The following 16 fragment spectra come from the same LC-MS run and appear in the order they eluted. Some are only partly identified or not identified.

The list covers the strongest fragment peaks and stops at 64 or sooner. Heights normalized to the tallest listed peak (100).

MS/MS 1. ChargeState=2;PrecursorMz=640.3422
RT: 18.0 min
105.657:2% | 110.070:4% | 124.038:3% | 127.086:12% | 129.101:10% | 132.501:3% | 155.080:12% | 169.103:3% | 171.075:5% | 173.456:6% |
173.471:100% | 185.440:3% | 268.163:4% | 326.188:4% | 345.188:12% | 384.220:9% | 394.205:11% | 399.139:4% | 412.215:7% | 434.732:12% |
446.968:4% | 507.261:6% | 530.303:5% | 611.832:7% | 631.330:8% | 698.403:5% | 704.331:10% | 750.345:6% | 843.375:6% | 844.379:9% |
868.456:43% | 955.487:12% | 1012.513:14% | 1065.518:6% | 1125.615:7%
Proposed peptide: GPLGSP(+15.99)GPAGKP(+15.99)GR [more likely than not]
Peak assignments: {"a2": 127.086, "b2": 155.080, "int(P(+15.99)G)": 171.075, "b3": 268.163, "y3": 345.188, "a5": 384.220, "b5-H2O": 394.205, "b5": 412.215, "y9++": 434.732, "b6-H2O": 507.261, "y5": 530.303, "y13++": 611.832, "prec-H2O++": 631.330, "y7": 698.403, "y9": 868.456, "y10": 955.487, "y11": 1012.513, "y12": 1125.615}

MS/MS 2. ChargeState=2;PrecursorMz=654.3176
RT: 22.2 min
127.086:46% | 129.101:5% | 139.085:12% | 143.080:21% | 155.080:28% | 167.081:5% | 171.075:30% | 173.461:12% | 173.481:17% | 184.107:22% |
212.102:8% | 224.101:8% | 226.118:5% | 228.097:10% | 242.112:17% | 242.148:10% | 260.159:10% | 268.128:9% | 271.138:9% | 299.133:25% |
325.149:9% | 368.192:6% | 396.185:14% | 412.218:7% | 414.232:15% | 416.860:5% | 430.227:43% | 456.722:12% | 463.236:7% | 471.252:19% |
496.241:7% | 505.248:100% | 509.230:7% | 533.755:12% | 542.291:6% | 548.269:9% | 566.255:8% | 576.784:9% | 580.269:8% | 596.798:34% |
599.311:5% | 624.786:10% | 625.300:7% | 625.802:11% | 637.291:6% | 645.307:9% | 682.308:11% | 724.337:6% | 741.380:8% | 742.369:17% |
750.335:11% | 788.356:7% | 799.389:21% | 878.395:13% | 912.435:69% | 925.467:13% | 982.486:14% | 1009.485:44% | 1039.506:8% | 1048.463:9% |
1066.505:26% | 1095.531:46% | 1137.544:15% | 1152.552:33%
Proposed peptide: GP(+15.99)AGPP(+15.99)GPSGAP(+15.99)GP(+15.99)K [more likely than not]
Peak assignments: {"int(GP-CO)": 127.086, "y1-H2O": 129.101, "a2": 143.080, "int(GP)": 155.080, "b2": 171.075, "b3-H2O": 224.101, "int(AGP)": 226.118, "b3": 242.112, "y2-H2O": 242.148, "y2": 260.159, "int(GPP(+15.99))": 268.128, "a4": 271.138, "b4": 299.133, "int(GPP(+15.99)G)": 325.149, "a5": 368.192, "b5": 396.185, "y4-H2O": 412.218, "y4": 430.227, "y10++": 456.722, "y11-H2O++": 496.241, "y11++": 505.248, "b6": 509.230, "y12++": 533.755, "b7": 566.255, "y14++": 625.802, "prec-H2O++": 645.307, "y8": 742.369, "b9": 750.335, "y9": 799.389, "b11": 878.395, "y10": 912.435, "y11": 1009.485, "b13": 1048.463, "y12": 1066.505, "y13": 1137.544}

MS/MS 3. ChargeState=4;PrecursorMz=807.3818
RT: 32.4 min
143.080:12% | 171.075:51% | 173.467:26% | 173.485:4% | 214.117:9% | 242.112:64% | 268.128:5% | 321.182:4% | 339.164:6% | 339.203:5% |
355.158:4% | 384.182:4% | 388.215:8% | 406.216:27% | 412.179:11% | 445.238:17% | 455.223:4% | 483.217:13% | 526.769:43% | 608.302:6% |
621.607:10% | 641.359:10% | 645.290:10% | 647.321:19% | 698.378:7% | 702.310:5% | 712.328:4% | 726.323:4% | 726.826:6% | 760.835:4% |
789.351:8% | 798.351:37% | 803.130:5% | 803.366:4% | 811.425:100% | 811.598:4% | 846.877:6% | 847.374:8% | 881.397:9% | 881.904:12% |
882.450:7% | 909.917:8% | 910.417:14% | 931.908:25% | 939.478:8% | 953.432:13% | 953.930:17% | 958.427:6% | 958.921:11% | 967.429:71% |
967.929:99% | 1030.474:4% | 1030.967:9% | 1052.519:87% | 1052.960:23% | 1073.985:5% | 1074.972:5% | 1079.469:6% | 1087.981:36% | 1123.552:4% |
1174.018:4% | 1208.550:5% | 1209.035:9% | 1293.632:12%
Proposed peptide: DGPP(+15.99)GPKGDRGETGNSGPP(+15.99)GAP(+15.99)GAP(+15.99)GAP(+15.99)GPVGPSGK [less likely]
Peak assignments: {"int(P(+15.99)G-CO)": 143.080, "int(P(+15.99)G)": 171.075, "y5-H2O++": 214.117, "a3": 242.112, "int(GPP(+15.99))": 268.128, "y7++": 321.182, "int(PP(+15.99)GA)": 339.164, "int(SGPP(+15.99))": 355.158, "y4": 388.215, "y9++": 406.216, "int(P(+15.99)GAP(+15.99)G)": 412.179, "y5": 445.238, "int(P(+15.99)GAP(+15.99)GA)": 483.217, "y12++": 526.769, "b20+++": 621.607, "y7": 641.359, "b21+++": 645.290, "y15++": 647.321, "y8": 698.378, "b15++": 726.323, "b15++ M+1": 726.826, "b16-H2O++": 760.835, "b17-H2O++": 789.351, "b17++": 798.351, "y9": 811.425, "b18++": 846.877, "b18++ M+1": 847.374, "b20++": 931.908, "y11": 939.478, "b21-H2O++": 958.427, "b21-NH3++": 958.921, "b21++": 967.429, "b21++ M+1": 967.929, "y12": 1052.519, "b24-NH3++": 1079.469, "b24++": 1087.981, "y15": 1293.632}

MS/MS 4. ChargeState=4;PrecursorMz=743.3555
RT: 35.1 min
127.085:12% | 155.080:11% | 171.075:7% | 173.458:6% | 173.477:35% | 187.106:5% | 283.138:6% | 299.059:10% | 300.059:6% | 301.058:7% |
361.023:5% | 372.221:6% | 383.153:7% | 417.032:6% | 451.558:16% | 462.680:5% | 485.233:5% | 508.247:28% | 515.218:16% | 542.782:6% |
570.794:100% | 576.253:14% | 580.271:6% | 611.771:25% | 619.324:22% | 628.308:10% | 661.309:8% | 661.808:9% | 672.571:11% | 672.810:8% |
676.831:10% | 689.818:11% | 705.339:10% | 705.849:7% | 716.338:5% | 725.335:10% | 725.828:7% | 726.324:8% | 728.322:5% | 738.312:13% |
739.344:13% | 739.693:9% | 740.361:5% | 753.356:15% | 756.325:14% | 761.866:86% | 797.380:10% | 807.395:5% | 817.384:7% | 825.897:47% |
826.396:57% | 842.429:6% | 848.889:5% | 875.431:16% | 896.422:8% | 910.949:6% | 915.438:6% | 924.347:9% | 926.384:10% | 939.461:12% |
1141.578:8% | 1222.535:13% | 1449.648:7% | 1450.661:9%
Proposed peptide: GDRGEPGSP(+15.99)GPAGAVGAP(+15.99)GPNGPSGAVGRP(+15.99)GNR [less likely]
Peak assignments: {"int(GPAG)": 283.138, "b5": 515.218, "y12++": 570.794, "b13++": 576.253, "b14++": 611.771, "b15++": 661.309, "b15++ M+1": 661.808, "b16++": 689.818, "b17-H2O++": 716.338, "b17++": 725.335, "b8-H2O": 738.312, "b8": 756.325, "b10": 926.384, "b14": 1222.535, "b17": 1449.648, "b17 M+1": 1450.661}

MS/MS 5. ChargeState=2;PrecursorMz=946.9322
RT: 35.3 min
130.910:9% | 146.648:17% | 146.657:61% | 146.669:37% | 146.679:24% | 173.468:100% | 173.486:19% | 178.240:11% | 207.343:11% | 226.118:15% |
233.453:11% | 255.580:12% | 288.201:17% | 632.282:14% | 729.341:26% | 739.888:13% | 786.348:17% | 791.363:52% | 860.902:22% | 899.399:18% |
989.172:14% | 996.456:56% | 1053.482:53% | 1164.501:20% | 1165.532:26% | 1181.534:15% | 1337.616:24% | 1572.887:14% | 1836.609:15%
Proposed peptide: GESGPQGVQGPP(+15.99)GPP(+15.99)GEEGK [about even]
Peak assignments: {"y6": 632.282, "y7": 729.341, "y8": 786.348, "y9": 899.399, "y10": 996.456, "y11": 1053.482, "y12-NH3": 1164.501, "y12": 1181.534, "y14": 1337.616}

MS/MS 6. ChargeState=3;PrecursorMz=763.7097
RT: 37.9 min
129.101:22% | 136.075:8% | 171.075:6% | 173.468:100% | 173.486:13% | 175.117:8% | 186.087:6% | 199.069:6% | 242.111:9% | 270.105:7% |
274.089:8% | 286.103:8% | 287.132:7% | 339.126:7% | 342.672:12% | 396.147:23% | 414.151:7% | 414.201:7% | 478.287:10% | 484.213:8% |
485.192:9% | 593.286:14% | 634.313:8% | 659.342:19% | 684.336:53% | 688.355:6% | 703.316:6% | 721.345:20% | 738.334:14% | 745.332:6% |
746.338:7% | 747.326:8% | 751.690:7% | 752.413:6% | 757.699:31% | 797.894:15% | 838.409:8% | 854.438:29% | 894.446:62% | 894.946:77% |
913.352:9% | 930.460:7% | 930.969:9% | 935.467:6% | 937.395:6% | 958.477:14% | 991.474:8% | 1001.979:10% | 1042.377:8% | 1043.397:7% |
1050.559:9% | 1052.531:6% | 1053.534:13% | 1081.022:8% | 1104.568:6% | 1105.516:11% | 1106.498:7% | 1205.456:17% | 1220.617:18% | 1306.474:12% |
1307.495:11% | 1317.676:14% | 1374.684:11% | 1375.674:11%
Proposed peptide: QGTSGAP(+15.99)GDKGPP(+15.99)GPVGLP(+15.99)GANGPR [less likely]
Peak assignments: {"y1": 175.117, "b2": 186.087, "int(GAP(+15.99))": 242.111, "b3-NH3": 270.105, "int(P(+15.99)GD)": 286.103, "b3": 287.132, "y7++": 342.672, "b6-H2O": 484.213, "b6-NH3": 485.192, "y14++": 659.342, "y7": 684.336, "b17-NH3++": 738.334, "prec-H2O+++": 757.699, "y9": 854.438, "y19++": 894.446, "y19++ M+1": 894.946, "y21++": 958.477, "y11": 1050.559, "y24++": 1081.022, "y13": 1220.617, "y14": 1317.676}

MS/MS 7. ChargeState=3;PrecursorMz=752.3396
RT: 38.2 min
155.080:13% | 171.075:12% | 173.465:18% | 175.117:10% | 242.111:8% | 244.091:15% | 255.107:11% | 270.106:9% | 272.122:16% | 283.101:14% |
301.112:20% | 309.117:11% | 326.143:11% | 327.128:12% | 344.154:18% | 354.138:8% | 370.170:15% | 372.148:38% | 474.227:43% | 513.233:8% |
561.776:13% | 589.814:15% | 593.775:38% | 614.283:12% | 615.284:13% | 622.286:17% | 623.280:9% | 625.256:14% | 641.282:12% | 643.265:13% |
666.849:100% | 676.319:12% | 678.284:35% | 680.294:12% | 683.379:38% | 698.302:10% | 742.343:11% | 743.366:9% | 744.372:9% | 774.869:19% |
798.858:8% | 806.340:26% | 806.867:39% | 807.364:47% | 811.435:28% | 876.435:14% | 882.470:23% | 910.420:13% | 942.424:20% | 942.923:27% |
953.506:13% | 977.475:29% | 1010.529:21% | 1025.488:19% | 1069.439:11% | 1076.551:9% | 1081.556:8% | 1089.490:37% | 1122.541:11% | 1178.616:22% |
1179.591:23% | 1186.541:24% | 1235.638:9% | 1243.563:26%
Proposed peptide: GDAGAP(+15.99)GTP(+15.99)GAQGPP(+15.99)GLQGM(+15.99)P(+15.99)GER [about even]
Peak assignments: {"y1": 175.117, "int(GAP(+15.99))": 242.111, "b3": 244.091, "int(P(+15.99)GT)": 272.122, "b4-H2O": 283.101, "b4": 301.112, "y3-NH3": 344.154, "b5-H2O": 354.138, "int(P(+15.99)GAQ)": 370.170, "b5": 372.148, "y4": 474.227, "y11-CH4SO++": 561.776, "y11++": 593.775, "y6-CH4SO": 614.283, "y12++": 622.286, "b8-H2O": 625.256, "b8": 643.265, "y6": 678.284, "y7-CH4SO": 742.343, "y16-CH4SO++": 774.869, "y7": 806.340, "y16++": 806.867, "y16++ M+1": 807.364, "y19-CH4SO++": 910.420, "y19++": 942.424, "y19++ M+1": 942.923, "y10-CH4SO": 1025.488, "b13": 1069.439, "y10": 1089.490, "y11-CH4SO": 1122.541, "y11": 1186.541, "y12": 1243.563}

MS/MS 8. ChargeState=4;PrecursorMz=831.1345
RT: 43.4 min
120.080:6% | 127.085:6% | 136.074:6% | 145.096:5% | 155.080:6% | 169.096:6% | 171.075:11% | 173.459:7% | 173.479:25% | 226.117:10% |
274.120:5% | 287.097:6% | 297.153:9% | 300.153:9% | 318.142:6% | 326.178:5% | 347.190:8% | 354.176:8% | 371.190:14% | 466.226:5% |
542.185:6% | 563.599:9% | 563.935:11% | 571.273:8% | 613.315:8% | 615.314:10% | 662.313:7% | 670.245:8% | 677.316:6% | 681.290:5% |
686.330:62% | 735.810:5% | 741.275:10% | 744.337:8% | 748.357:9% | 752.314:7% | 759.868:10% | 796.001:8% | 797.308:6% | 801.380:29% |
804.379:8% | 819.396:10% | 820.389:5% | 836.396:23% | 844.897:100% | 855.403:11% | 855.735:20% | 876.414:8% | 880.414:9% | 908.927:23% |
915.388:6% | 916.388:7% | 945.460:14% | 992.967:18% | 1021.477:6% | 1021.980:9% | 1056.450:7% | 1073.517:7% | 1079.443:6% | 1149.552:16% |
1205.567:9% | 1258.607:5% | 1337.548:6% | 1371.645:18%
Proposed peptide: no peptide assigned

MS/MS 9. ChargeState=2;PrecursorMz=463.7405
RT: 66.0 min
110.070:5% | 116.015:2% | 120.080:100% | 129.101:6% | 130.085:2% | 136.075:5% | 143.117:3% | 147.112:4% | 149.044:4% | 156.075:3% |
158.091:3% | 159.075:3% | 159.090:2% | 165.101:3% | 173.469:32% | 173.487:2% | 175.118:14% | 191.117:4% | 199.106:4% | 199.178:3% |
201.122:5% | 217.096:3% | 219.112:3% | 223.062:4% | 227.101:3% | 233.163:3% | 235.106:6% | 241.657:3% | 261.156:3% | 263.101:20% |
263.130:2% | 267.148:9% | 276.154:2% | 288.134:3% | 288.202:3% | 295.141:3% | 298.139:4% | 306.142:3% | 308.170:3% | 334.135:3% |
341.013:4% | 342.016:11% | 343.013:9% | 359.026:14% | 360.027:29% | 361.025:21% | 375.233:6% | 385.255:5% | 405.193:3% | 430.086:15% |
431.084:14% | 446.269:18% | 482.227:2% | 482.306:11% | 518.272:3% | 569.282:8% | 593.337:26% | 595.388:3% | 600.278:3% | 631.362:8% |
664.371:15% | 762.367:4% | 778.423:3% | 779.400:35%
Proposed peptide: FN(+0.98)AFASLR [almost certain]
Peak assignments: {"imm F": 120.080, "y1-NH3": 158.091, "int(AS)": 159.075, "y1": 175.118, "int(AF-CO)": 191.117, "int(SL)": 201.122, "int(AF)": 219.112, "a2": 235.106, "b2": 263.101, "y2": 288.202, "a3": 306.142, "b3": 334.135, "y3": 375.233, "y4": 446.269, "y5": 593.337, "y6": 664.371, "y7-NH3": 762.367, "y7": 779.400}

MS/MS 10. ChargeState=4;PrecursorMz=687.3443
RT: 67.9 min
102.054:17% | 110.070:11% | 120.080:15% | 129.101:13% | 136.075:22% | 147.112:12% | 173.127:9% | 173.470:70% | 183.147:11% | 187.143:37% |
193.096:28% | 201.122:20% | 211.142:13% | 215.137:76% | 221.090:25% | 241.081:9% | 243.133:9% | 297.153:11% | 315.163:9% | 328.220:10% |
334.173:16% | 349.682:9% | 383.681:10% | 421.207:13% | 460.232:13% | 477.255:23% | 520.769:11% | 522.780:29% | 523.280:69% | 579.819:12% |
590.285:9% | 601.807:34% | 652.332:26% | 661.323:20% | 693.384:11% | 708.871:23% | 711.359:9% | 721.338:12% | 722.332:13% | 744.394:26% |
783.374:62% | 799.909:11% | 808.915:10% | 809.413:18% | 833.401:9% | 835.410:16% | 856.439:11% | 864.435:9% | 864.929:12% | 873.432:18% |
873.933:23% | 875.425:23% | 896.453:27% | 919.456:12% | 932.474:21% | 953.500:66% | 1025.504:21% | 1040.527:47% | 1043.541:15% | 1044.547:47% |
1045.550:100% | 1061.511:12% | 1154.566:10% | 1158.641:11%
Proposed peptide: VIHDNFGIEEALM(+57.02)TTVHAYTATQK [less likely]; or VIHDNFGIEE(+57.02)ALMTTVHAYTATQK [less likely]
The doubt is over which residue is modified.
Peak assignments, assuming the first: {"imm E": 102.054, "imm H": 110.070, "imm F": 120.080, "y1-H2O": 129.101, "imm Y": 136.075, "y1": 147.112, "b7-NH3++": 383.681, "y8++": 460.232, "y11-H2O++": 601.807, "b12-NH3++": 661.323, "y6": 711.359, "b7": 783.374, "b8": 896.453, "y8": 919.456, "b9": 1025.504}

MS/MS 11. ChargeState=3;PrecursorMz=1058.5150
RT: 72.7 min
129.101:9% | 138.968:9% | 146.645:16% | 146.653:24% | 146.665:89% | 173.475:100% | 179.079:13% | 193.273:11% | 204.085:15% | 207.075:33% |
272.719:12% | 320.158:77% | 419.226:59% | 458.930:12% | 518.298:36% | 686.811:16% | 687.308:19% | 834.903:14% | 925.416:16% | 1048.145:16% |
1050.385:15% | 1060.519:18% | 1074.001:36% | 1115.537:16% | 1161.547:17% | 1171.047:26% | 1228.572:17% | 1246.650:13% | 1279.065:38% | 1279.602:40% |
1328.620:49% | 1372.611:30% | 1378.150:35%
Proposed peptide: (+43.01)-YIVVVTDGHPVTGYKEPC(+57.02)GGIQEAANEAR [about even]
Peak assignments: {"a1": 179.079, "b1": 207.075, "b2": 320.158, "b3": 419.226, "b4": 518.298, "y13++": 686.811, "y13++ M+1": 687.308, "y17++": 925.416, "y20++": 1074.001, "y11": 1115.537, "y22++": 1171.047, "y23++": 1228.572, "y24++": 1279.065, "y25++": 1328.620, "y13": 1372.611, "y26++": 1378.150}

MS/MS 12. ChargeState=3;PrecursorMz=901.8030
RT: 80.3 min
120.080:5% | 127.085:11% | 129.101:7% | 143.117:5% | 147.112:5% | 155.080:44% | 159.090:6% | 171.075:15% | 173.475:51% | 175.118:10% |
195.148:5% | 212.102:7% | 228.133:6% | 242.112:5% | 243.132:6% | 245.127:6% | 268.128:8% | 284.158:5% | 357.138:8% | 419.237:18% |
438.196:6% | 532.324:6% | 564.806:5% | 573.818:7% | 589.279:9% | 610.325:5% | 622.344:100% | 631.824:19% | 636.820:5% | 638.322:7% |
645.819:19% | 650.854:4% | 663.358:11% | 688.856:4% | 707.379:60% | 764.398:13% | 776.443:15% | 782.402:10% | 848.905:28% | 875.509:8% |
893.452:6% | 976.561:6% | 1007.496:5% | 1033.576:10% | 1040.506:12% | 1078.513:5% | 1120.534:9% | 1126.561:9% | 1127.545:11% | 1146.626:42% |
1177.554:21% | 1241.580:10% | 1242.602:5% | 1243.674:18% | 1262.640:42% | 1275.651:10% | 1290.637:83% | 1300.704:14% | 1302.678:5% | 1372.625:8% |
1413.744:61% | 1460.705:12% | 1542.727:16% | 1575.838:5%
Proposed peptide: GPP(+15.99)GRP(+15.99)GLP(+15.99)GADGLP(+15.99)GPP(+15.99)GTVLMLPFR [about even]; or GP(+15.99)PGRP(+15.99)GLP(+15.99)GADGLP(+15.99)GPP(+15.99)GTVLMLPFR [less likely]
The doubt is over which residue is modified.
Peak assignments, assuming the first: {"imm F": 120.080, "a2": 127.085, "b2": 155.080, "int(P(+15.99)G)": 171.075, "y1": 175.118, "int(P(+15.99)GA)": 242.112, "int(PF)": 245.127, "b3": 268.128, "int(P(+15.99)GL)": 284.158, "int(P(+15.99)GAD)": 357.138, "y3": 419.237, "int(P(+15.99)GPP(+15.99)G)": 438.196, "y4": 532.324, "y10-H2O++": 564.806, "y10++": 573.818, "b13++": 589.279, "int(P(+15.99)GRP(+15.99)GL)": 610.325, "y11++": 622.344, "b14-H2O++": 636.820, "b14++": 645.819, "y12++": 650.854, "y5": 663.358, "y13++": 707.379, "b8": 764.398, "y6": 776.443, "y7": 875.509, "y8": 976.561, "y9": 1033.576, "b12": 1120.534, "y10": 1146.626, "b13": 1177.554, "y11": 1243.674, "a14": 1262.640, "b14": 1290.637, "y12": 1300.704, "y13": 1413.744, "b16": 1460.705}

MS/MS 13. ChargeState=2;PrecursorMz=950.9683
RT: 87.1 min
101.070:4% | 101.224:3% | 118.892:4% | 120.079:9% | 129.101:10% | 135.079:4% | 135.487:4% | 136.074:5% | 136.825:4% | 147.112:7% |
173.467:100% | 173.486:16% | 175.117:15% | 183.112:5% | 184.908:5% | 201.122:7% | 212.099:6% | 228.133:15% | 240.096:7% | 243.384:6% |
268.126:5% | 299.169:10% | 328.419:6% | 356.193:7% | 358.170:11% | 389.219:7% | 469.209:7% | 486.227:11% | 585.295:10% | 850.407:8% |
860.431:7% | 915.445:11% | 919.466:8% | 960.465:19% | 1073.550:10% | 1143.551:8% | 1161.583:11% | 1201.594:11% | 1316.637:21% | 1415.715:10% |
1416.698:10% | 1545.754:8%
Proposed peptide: (+43.01)-SVQQVDQLTNELQAER [less likely]
Peak assignments: {"imm Q": 101.070, "y1": 175.117, "b2-H2O": 212.099, "b3": 358.170, "b4": 486.227, "b5": 585.295, "y8": 960.465, "y9": 1073.550, "y11": 1316.637, "y12": 1415.715}

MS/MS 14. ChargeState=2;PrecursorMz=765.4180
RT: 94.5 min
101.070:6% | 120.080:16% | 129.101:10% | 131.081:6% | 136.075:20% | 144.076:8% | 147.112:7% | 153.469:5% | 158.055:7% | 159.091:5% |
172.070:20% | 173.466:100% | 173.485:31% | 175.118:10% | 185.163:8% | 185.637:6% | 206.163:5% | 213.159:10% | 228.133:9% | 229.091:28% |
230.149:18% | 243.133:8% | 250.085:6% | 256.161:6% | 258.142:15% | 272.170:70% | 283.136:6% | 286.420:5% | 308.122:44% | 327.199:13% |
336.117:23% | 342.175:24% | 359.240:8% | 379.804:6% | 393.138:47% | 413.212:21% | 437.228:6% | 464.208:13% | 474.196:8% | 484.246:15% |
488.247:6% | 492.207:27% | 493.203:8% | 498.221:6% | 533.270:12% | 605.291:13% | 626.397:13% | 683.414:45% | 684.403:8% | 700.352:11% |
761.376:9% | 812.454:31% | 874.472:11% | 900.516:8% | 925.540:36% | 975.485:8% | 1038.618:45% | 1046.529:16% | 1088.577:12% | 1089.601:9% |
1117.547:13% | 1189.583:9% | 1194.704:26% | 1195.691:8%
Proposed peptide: (+57.02)-DYGVLLEGPGIALR [about even]; or D(+57.02)YGVLLEGPGIALR [less likely]
The doubt is over which residue is modified.
Peak assignments, assuming the first: {"imm Y": 136.075, "y1": 175.118, "a2": 308.122, "b2": 336.117, "y3": 359.240, "b3": 393.138, "a4": 464.208, "b4-H2O": 474.196, "b4": 492.207, "b5": 605.291, "y6": 626.397, "y7": 683.414, "b6-H2O": 700.352, "y8": 812.454, "y9": 925.540, "y10": 1038.618, "y12": 1194.704}

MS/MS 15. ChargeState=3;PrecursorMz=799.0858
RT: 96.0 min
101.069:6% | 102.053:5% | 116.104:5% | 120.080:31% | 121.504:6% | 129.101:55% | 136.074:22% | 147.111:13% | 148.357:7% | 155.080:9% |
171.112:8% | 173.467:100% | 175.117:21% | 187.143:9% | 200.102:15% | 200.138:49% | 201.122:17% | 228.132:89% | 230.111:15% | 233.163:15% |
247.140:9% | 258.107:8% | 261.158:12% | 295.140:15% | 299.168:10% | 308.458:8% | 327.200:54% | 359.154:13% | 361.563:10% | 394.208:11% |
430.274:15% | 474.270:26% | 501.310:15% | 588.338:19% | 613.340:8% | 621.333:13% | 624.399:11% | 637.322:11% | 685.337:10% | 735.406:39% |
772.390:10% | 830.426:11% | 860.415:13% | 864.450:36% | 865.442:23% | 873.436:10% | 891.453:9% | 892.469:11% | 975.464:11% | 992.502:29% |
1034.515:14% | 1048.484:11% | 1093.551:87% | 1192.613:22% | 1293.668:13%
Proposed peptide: (+57.02)-VAVFFVNGPNTVTQEFSAAALR [more likely than not]
Peak assignments: {"imm Q": 101.069, "imm E": 102.053, "imm F": 120.080, "a1": 129.101, "int(GP)": 155.080, "int(AV)": 171.112, "y1": 175.117, "a2": 200.138, "int(TV)": 201.122, "b2": 228.132, "int(TQ)": 230.111, "int(VF)": 247.140, "int(QE)": 258.107, "int(FF)": 295.140, "b3": 327.200, "int(TQE)": 359.154, "int(VFF)": 394.208, "y4": 430.274, "b4": 474.270, "y5": 501.310, "y6": 588.338, "b5": 621.333, "y7": 735.406, "y15-H2O++": 772.390, "y8": 864.450, "b8": 891.453, "y9": 992.502, "y10": 1093.551, "y11": 1192.613, "y12": 1293.668}

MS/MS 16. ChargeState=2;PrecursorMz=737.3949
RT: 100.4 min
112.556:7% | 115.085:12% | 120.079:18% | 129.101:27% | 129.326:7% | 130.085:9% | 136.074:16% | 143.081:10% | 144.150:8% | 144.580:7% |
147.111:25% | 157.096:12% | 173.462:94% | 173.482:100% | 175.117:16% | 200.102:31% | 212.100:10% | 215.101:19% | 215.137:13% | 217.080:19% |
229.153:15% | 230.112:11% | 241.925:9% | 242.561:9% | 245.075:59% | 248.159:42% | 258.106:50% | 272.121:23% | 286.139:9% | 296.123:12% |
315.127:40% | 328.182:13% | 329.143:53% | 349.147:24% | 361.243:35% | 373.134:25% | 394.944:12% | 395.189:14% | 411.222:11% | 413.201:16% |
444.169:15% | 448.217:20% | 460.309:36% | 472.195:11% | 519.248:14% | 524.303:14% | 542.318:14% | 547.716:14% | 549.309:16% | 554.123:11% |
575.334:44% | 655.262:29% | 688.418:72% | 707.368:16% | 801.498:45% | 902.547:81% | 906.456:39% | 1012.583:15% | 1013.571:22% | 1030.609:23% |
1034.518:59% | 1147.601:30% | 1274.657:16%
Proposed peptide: (+43.01)-GVDEQTIIDVLTK [highly likely]
Peak assignments: {"y1-H2O": 129.101, "y1-NH3": 130.085, "y1": 147.111, "b2": 200.102, "y2": 248.159, "b3": 315.127, "int(IDV)": 328.182, "y3": 361.243, "int(DEQ)": 373.134, "b4": 444.169, "y4": 460.309, "y5": 575.334, "b6-H2O": 655.262, "y6": 688.418, "y7": 801.498, "y8": 902.547, "y9-NH3": 1013.571, "y9": 1030.609}

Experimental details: The sample material stems from Labeo rohita. Conditions of this sample: material: intestine tissue; treatment: vehicle (PBS injection); time: 48 hours post infection. Digestion enzyme: trypsin. Peptides were fragmented with HCD and the spectra were recorded on Orbitrap Fusion.